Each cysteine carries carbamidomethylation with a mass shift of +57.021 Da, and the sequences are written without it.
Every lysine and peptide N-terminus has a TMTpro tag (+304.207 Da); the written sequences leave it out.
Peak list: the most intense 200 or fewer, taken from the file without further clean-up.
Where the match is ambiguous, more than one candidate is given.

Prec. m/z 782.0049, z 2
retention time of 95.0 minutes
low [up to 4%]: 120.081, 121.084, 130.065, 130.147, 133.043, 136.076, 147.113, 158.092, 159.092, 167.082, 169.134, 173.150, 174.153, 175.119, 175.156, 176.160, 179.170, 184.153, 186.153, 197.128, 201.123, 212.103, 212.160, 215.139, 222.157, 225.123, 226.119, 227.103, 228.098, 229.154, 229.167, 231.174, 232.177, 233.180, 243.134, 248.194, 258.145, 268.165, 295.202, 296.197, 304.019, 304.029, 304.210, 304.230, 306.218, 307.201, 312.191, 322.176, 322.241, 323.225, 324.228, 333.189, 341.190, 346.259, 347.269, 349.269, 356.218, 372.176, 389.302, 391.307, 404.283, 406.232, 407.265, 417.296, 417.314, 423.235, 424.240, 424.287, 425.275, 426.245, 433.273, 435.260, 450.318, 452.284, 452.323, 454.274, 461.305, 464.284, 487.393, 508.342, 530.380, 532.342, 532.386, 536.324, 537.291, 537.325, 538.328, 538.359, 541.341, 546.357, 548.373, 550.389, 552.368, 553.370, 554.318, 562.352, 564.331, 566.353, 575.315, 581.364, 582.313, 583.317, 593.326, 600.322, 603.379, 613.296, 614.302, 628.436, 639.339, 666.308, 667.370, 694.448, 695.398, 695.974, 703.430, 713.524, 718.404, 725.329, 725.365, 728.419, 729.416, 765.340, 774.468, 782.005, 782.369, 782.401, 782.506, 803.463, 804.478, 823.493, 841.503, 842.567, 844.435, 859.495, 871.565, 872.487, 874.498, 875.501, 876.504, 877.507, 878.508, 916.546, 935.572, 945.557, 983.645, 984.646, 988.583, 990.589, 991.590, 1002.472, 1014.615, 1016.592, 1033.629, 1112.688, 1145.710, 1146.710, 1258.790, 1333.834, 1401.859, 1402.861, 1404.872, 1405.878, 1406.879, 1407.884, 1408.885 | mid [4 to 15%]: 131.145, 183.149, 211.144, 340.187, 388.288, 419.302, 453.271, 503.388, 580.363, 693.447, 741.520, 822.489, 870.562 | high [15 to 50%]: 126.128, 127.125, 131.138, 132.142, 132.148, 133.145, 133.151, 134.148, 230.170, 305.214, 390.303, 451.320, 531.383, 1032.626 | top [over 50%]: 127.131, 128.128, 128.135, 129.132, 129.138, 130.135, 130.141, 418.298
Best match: LLPLELEK, very strong
Elemental formula: C61[13C]14H129N11[15N]4O19 | Monoisotopic mass: 1561.9940 Da | Error: +0.8 ppm | Neutral mass: 1561.995 Da | Residues the ladder does not order: none
Explained peaks: 418.30 b1, 128.14 reporter ion, 129.13 reporter ion, 130.14 reporter ion, 128.13 reporter ion, 129.14 reporter ion, 130.14 reporter ion, 127.13 reporter ion, 131.14 reporter ion, 531.38 b2, 390.30 a1, 305.21 intact tag, 134.15 reporter ion, 132.15 reporter ion, 133.15 reporter ion, 451.32 y1, 133.15 reporter ion, 126.13 reporter ion, 1032.63 y6, 132.14 reporter ion, 127.13 reporter ion, 131.15 reporter ion, 340.19 internal PLE, 580.36 y2, 693.45 y3, 503.39 a2, 211.14 internal LP, 183.15 internal LP-CO, 822.49 y4, 870.56 b5, 453.27 internal LPLE, 419.30 b1 iso1, 741.52 b4, 1145.71 y7, 582.31 internal PLELE, 1033.63 y6 iso1, 243.13 internal LE, 532.39 b2 iso1, 713.52 a4, 782.01 p^2, 935.57 y5, 804.48 y4-H2O, 562.35 y2-H2O, 1112.69 b7, 391.31 a1 iso1, 983.65 b6, 628.44 b3, 1014.62 y6-H2O, 452.32 y1 iso1, 842.57 a5, 306.22 intact tag iso1, 871.57 b5 iso1, 215.14 internal LE-CO, 1146.71 y7 iso1, 694.45 y3 iso1, 356.22 internal LEL, 225.12 internal LE-H2O, 324.23 internal LPL, 581.36 y2 iso1, 454.27 internal LPLE iso1, 322.18 internal PLE-H2O, 823.49 y4 iso1, 341.19 internal PLE iso1, 984.65 b6 iso1, 372.18 internal ELE, 782.51 p^2 iso1, 583.32 internal PLELE iso1, 184.15 internal LP-CO iso1, 130.15 reporter ion

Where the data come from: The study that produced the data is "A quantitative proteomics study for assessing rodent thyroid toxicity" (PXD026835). The material is from Rattus norvegicus. The sample: strain: Wistar (RjHan:WI), male; material: liver; fraction: 1. Protease used: trypsin. Spectra were recorded on Q Exactive HF using HCD fragmentation.